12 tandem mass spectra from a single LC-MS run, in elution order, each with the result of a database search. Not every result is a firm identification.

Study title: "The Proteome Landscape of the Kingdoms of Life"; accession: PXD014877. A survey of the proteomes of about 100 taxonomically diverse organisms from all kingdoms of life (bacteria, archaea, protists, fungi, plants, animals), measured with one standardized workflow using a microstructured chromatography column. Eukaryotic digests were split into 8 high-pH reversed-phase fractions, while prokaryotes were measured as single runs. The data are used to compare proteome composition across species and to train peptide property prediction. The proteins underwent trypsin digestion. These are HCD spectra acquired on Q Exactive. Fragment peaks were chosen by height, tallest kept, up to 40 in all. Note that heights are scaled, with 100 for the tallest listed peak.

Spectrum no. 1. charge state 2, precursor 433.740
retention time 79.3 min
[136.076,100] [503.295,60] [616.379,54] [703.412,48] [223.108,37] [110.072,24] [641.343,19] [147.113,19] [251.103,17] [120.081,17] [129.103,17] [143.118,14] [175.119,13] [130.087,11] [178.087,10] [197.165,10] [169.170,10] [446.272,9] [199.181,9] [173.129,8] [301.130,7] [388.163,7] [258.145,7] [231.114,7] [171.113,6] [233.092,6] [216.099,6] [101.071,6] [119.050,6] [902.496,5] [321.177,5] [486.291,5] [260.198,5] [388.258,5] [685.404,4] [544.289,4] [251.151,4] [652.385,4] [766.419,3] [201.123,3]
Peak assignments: imm. Y 136.076, y5 503.295, y6 616.379, y7 703.412, a2 223.108, b2 251.103, int LG-CO 143.118, y1 175.119, y4 446.272, int SL-CO 173.129, int SLG 258.145, int LG 171.113, b2-H2O 233.092, int GSA 216.099, y7-H2O 685.404, int SL 201.123
Call: YSLGSALR
ID confidence: very likely
Could also be: YSLGTGIR (long shot)
Different peptides fit this precursor.
Modifications: none
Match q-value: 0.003
Neutral mass: 865.465 Da
Order not shown by the fragments: S5-L7

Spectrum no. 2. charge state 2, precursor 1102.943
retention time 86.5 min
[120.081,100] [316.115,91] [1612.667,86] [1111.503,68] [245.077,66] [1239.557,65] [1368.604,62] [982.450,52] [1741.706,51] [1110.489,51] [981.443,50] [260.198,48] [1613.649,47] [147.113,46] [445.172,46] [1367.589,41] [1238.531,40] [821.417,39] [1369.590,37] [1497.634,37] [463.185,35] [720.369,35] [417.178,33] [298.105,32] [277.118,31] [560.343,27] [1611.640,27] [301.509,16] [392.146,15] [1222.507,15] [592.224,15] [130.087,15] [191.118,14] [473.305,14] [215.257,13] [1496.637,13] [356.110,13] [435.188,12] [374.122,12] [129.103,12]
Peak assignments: imm. F 120.081, b3 316.115, b2 245.077, y11 iso1 1368.604, y8 iso1 982.450, y9 1110.489, y8 981.443, y2 260.198, y1 147.113, b4-H2O 445.172, y11 1367.589, y10 1238.531, y7 821.417, y12 iso1 1497.634, b4 463.185, y6 720.369, b3-H2O 298.105, int FE 277.118, y5 560.343, y13 1611.640, int FED 392.146, b5 592.224, y1-NH3 130.087, y4 473.305, y12 1496.637, int EDE-H2O 356.110, a4 435.188, int EDE 374.122, y1-H2O 129.103
Call: EDAFEDEEQEC(cam)TC(cam)SNVIK picked at isotope +2
ID confidence: near certain
Modifications: carbamidomethylation on C11 and carbamidomethylation on C13
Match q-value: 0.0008
Neutral mass: 2203.871 Da (M+2 peak)
Order not shown by the fragments: E1-D2, N15-V16

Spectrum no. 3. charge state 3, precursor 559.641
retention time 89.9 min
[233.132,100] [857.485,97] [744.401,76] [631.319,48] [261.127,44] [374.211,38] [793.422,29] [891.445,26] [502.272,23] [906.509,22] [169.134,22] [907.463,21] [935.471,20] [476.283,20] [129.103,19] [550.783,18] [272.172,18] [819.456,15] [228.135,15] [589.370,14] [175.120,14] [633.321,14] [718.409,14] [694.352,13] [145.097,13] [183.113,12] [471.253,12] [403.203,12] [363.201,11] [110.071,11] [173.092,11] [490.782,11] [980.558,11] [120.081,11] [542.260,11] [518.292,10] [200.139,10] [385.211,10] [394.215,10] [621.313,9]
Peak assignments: y4 476.283, y7 819.456, y5 589.370, y1 175.120, y6 718.409, b8-H2O++ 471.253, y3 363.201, imm. H 110.071, b6-H2O++ 385.211, b6++ 394.215
Call: HIH(cam)ITQATEIITSR
ID confidence: long shot
Could also be: H(cam)IHITQATEIITSR (long shot)
The peaks do not settle the modification site.
Neutral mass: 1675.901 Da

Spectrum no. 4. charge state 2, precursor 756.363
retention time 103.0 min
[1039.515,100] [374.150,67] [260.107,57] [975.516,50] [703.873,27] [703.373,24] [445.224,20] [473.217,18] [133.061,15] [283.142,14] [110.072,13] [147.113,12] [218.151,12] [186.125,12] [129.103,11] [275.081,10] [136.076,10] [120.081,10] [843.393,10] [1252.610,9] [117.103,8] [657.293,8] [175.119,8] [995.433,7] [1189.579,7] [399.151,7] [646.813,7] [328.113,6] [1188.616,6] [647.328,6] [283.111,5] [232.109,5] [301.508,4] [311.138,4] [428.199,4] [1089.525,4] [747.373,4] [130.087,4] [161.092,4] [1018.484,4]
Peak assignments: y9 1039.515, b3 374.150, b2 260.107, y9-CH4SO 975.516, a4 445.224, b4 473.217, y1 147.113, y1-H2O 129.103, int C(cam)N 275.081, imm. F 120.081, y7 843.393, y5 657.293, a2 232.109, y1-NH3 130.087
Call: VC(cam)NVPVSVM(ox)ESFK
ID confidence: near certain
Modifications: carbamidomethylation on C2 and oxidation on M9
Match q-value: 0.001
Neutral mass: 1510.711 Da
Order not shown by the fragments: V1-C2, P5-V6, S7-V8, M9-F12

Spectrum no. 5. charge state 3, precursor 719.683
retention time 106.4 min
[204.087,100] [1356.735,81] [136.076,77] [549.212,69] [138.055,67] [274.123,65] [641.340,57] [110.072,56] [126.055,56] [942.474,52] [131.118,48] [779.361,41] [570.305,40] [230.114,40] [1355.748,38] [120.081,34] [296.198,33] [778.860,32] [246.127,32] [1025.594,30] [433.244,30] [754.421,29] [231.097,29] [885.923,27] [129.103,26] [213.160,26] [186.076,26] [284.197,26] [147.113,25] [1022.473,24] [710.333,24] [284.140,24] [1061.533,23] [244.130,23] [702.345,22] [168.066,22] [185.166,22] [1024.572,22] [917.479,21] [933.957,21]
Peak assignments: imm. Y 136.076, b2 274.123, y6 641.340, imm. H 110.072, y17++ 942.474, y14++ iso1 779.361, y5 570.305, int TQ 230.114, y14++ 778.860, a2 246.127, y4 433.244, y7 754.421, y16++ 885.923, y1-H2O 129.103, y1 147.113, y18++ 1022.473, y13++ 710.333, y10 1061.533, y8 917.479, y17-NH3++ 933.957
Call: LC(cam)LTLHN(deam)NEGSYLAHTQGK
ID confidence: toss-up
Could also be: LC(cam)LTLHNN(deam)EGSYLAHTQGK (toss-up)
The peaks do not settle the modification site.
Neutral mass: 2156.027 Da

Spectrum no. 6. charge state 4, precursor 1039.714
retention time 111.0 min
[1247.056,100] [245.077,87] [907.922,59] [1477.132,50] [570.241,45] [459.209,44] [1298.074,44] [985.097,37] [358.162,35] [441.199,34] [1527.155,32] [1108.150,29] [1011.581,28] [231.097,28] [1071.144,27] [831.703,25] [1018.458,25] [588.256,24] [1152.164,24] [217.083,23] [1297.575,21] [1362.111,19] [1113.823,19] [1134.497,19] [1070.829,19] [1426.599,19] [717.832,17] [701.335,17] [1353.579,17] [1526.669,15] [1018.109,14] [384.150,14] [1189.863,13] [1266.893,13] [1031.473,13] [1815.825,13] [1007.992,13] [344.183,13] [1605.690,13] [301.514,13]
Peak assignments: y22++ 1247.056, b2 245.077, y16++ 907.922, y26++ 1477.132, b5-H2O 570.241, b4 459.209, y23++ iso1 1298.074, y26+++ 985.097, b3 358.162, b4-H2O 441.199, int TE 231.097, y22+++ 831.703, b5 588.256, a2 217.083, y23++ 1297.575, y24++ 1362.111, y29+++ 1070.829, y25++ 1426.599, y12++ 717.832, b6 701.335, y24-NH3++ 1353.579, y27++ 1526.669, y27+++ 1018.109, b9 1031.473, int ELT 344.183, y29++ 1605.690
Call: DELTELDQSAVTEETPEGEEHPPADSEN(deam)KENEVEEVK picked at isotope +2
ID confidence: toss-up
Could also be: DELTELDQSAVTEETPEGEEHPPADSENKEN(deam)EVEEVK picked at isotope +2 (toss-up)
Neutral mass: 4154.827 Da (M+2 peak)

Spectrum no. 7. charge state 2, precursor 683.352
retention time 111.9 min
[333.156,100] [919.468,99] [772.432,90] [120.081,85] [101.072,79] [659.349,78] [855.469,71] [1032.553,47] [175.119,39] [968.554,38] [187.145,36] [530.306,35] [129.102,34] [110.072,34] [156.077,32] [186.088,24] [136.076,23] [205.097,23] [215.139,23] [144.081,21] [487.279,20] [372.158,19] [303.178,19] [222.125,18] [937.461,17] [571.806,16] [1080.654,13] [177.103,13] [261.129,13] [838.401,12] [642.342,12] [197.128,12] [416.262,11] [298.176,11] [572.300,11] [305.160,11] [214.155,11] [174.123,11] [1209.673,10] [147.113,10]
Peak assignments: b3 333.156, y7 919.468, y6 772.432, imm. F 120.081, imm. Q 101.072, y5 659.349, y7-CH4SO 855.469, y8 1032.553, y1 175.119, y8-CH4SO 968.554, y4 530.306, int GQ 186.088, b2 205.097, y2 303.178, y9-H2O++ 571.806, a2 177.103, int IM(ox) 261.129, y3 416.262, y9-NH3++ 572.300, a3 305.160
Call: FGQIM(ox)IENLQR picked at isotope +1
ID confidence: near certain
Modifications: oxidation on M5
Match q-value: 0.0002
Neutral mass: 1364.689 Da (M+1 peak)
Order not shown by the fragments: F1-G2

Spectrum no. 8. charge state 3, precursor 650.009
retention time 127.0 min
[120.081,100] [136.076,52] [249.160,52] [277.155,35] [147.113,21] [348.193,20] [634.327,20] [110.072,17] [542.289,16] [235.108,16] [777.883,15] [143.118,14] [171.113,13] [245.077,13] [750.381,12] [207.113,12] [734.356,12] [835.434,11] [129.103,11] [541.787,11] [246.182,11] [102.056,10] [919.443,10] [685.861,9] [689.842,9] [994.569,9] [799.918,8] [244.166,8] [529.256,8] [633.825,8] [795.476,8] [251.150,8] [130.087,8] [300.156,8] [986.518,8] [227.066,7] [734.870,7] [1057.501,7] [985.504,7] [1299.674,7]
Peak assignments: imm. Y 136.076, a2 249.160, b2 277.155, y1 147.113, b3 348.193, imm. H 110.072, int YA 235.108, int AV-CO 143.118, int AV 171.113, y14++ 750.381, int YA-CO 207.113, y16++ 835.434, y1-H2O 129.103, y2 246.182, imm. E 102.056, y13++ 685.861, y9 994.569, y15++ 799.918, y7 795.476, y1-NH3 130.087, int AVE 300.156, y12 1299.674
Call: IYAVEASSMAQHAEVLVK picked at isotope +2
ID confidence: near certain
Modifications: none
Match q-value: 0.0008
Neutral mass: 1947.005 Da (M+2 peak)
Order not shown by the fragments: I1-Y2, S7-M9, A10-Q11, H12-L16

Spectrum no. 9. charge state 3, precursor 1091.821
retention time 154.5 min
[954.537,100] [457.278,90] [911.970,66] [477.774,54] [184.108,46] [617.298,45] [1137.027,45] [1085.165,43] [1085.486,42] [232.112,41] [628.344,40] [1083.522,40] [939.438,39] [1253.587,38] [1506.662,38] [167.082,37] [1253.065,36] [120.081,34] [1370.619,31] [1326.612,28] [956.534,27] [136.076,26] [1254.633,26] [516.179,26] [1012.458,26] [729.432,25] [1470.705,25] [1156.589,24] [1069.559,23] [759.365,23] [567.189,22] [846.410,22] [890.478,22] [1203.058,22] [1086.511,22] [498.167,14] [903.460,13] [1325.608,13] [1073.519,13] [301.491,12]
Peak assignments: y9 954.537, y4 457.278, y9++ 477.774, y21++ 1137.027, precursor-NH3+++ 1085.486, a2 232.112, y18++ 939.438, y28++ 1506.662, y23++ 1253.065, imm. F 120.081, y24++ 1326.612, imm. Y 136.076, b5-NH3 516.179, y7 729.432, y10 1069.559, y16++ 846.410, y20++ 1086.511
Call: QMDGTSFTMTFFGEGYSEGQ(deam)DPQSGKPNVK picked at isotope +2
ID confidence: toss-up
Could also be: QMDGTSFTMTFFGEGYSEGQDPQSGKPNVK picked at isotope +3 (toss-up)
The 1 Da shift has two readings: isotope or deamidation.
Neutral mass: 3272.441 Da (M+2 peak)

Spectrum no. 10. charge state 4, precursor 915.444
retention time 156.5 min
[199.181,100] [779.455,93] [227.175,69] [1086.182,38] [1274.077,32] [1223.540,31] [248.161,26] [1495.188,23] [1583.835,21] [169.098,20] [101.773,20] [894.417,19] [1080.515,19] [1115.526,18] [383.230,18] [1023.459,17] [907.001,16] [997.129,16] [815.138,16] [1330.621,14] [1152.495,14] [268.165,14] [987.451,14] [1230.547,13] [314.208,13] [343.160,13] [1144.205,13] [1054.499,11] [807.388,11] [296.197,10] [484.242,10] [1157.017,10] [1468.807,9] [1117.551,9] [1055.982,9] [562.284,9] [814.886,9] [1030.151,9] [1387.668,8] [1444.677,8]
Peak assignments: a2 199.181, b2 227.175, y31+++ 1086.182, y24++ 1274.077, y12 1223.540, y28++ 1495.188, int PA 169.098, y9 894.417, b4-H2O 383.230, y10 1023.459, y28+++ 997.129, y25++ 1330.621, y11 1152.495, int PAV 268.165, y19++ 987.451, y23++ 1230.547, b3 314.208, int SSPA 343.160, y33+++ 1144.205, y8 807.388, b3-H2O 296.197, int PAVTD 484.242, y22++ 1157.017, y20++ 1055.982, y5 562.284, y29+++ 1030.151, y27++ 1444.677
Call: LLSSPAVTDLISFSDHPQSSHTIAEESSSAAEQSK picked at isotope +2
ID confidence: near certain
Modifications: none
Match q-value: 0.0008
Neutral mass: 3657.747 Da (M+2 peak)
Order not shown by the fragments: P5-A6, D9-L10, S14-D15, P17-I23, S28-A30, A31-K35

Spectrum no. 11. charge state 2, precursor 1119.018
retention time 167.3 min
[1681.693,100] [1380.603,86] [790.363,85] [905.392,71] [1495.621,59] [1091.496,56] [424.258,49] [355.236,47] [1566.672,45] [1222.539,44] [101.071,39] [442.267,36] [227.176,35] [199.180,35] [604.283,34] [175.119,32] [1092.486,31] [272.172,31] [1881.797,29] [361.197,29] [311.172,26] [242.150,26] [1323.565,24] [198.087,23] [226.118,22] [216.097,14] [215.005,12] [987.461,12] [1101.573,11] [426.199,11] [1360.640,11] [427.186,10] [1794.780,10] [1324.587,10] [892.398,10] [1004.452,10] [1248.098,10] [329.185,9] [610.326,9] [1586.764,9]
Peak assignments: y14 1681.693, y11 1380.603, y5 790.363, y6 905.392, y12 1495.621, y8 1091.496, b4-H2O 424.258, b3 355.236, y13 1566.672, y9 1222.539, imm. Q 101.071, b4 442.267, b2 227.176, a2 199.180, y4 604.283, y1 175.119, y16 1881.797, y2 361.197, int LQS-H2O 311.172, int LQ 242.150, y10 1323.565, int QS-H2O 198.087, int QS 216.097, y15 1794.780, y7 1004.452, int LQS 329.185
Call: ILQSIDADGTMSVDWNEWR picked at isotope +1
ID confidence: near certain
Modifications: none
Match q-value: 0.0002
Neutral mass: 2236.021 Da (M+1 peak)
Order not shown by the fragments: N16-E17

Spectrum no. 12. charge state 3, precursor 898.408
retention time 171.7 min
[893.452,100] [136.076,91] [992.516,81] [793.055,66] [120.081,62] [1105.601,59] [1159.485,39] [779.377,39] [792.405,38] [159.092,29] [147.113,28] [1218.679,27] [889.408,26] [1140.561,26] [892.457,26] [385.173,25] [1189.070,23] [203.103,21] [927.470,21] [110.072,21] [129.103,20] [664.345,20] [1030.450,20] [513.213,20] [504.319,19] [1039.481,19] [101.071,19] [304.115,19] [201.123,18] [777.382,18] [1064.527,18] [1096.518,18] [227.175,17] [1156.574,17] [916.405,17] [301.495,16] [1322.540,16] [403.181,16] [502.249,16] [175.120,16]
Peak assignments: y7 iso1 893.452, imm. Y 136.076, imm. F 120.081, b11 1159.485, y6 779.377, y1 147.113, y9 1140.561, y7 892.457, b7-H2O++ 385.173, imm. H 110.072, y1-H2O 129.103, y5 664.345, b10 1030.450, y4 504.319, b8 916.405, b12 1322.540
Call: YGVHIC(cam)GEGGEYETFTLDC(cam)PLFK picked at isotope +1
ID confidence: very likely
Modifications: carbamidomethylation on C6 and carbamidomethylation on C19
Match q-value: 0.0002
Neutral mass: 2692.202 Da (M+1 peak)
Order not shown by the fragments: Y1-E8, E13-T14, F15-T16, P20-F22